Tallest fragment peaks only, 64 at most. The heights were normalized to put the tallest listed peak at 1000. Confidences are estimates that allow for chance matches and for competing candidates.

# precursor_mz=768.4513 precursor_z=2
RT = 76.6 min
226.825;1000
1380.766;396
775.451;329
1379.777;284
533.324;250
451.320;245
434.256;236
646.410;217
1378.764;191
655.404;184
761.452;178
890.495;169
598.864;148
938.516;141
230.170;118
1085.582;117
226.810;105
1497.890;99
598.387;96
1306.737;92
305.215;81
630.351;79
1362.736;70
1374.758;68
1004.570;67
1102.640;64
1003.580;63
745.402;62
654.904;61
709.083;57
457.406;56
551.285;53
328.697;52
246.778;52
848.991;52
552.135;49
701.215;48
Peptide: (+304.21)-EVIEYFK(+304.21)
P(correct): 0.99
PTMs: a TMTpro tag on the N-terminus and a TMTpro tag on K7; Molecular formula: C61[13C]14H116N10[15N]4O19; Cleavages seen: 6 of 6; Observed mass: 1534.888 Da
Peak annotations: 305.215 intact tag; 434.256 b_1; 451.320 y_1; 533.324 b_2; 598.387 y_2; 646.410 b_3; 761.452 y_3; 775.451 b_4; 890.495 y_4; 938.516 b_5; 1003.580 y_5; 1085.582 b_6; 1102.640 y_6

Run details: The peptides come from proteins digested with trypsin. Instrument used: Orbitrap Fusion Lumos.